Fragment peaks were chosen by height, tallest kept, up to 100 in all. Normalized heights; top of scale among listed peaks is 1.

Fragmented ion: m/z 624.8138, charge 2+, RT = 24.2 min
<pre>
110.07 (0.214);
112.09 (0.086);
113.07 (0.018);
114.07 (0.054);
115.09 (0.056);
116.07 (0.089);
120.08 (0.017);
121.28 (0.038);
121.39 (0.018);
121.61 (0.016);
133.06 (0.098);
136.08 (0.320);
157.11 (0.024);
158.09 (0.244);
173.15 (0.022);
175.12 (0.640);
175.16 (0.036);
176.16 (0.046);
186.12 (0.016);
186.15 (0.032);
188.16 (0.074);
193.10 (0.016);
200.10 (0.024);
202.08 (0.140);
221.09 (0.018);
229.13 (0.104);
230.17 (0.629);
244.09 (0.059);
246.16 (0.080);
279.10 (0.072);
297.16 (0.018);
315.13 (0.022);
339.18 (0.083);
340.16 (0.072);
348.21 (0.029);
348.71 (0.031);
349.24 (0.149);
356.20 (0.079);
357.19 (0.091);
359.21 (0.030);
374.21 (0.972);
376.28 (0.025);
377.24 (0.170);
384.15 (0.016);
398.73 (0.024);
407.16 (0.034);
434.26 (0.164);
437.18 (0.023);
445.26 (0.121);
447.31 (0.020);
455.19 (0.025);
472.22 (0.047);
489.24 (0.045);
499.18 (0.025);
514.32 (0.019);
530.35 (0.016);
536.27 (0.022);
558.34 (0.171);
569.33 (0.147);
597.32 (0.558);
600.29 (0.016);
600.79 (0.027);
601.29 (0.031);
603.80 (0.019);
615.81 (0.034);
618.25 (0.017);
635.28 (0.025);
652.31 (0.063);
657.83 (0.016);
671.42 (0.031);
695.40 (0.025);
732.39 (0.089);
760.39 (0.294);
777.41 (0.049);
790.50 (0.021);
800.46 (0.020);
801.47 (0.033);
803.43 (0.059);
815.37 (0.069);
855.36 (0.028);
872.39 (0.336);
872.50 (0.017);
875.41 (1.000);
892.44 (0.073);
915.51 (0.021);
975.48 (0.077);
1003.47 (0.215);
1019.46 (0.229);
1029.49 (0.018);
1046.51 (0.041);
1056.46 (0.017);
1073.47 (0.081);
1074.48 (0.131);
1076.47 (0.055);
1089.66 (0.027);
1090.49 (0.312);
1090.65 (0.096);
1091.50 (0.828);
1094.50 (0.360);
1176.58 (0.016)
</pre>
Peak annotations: 112.09 -> imm. R-NH3, 120.08 -> imm. F, 136.08 -> imm. Y, 157.11 -> y1-H2O, 158.09 -> y1-NH3, 175.12 -> y1, 193.10 -> int GY-CO, 200.10 -> int QA, 221.09 -> int GY, 229.13 -> y2-NH3, 230.17 -> whole tag, 244.09 -> int DQ, 246.16 -> y2, 279.10 -> int YD, 315.13 -> int DQA, 349.24 -> a1, 356.20 -> y3-H2O, 357.19 -> y3-NH3, 374.21 -> y3, 377.24 -> b1, 384.15 -> int GYY, 407.16 -> int YDQ, 434.26 -> b2, 472.22 -> y4-NH3, 489.24 -> y4, 499.18 -> int GYYD, 569.33 -> a3, 597.32 -> b3, 615.81 -> parent-H2O(2+), 635.28 -> y5-NH3, 652.31 -> y5, 732.39 -> a4, 760.39 -> b4, 815.37 -> y6, 855.36 -> y7-NH3, 872.39 -> y7, 875.41 -> b5, 975.48 -> a6, 1003.47 -> b6
Ranking:
  (+229.16)-FGYYDQAR, 0.99
Modifications: a TMT 6/10/11-plex tag on the N-terminus | Elemental formula: C55[13C]4H82N13[15N]O16 | Calculated monoisotopic mass: 1247.6138 Da | Precursor mass error: -0.6 ppm | Matched intensity: 62% | Order not shown by the fragments: none

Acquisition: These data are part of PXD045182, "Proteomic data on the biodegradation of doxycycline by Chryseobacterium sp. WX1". The origin of the sample is Chryseobacterium sp. P567. Sample conditions: strain: WX1; material: cells; time: 24 h; medium: doxycycline degradation medium. Enzymatic digestion was performed using trypsin. Acquisition details: instrument Orbitrap Exploris 480, fragmentation HCD.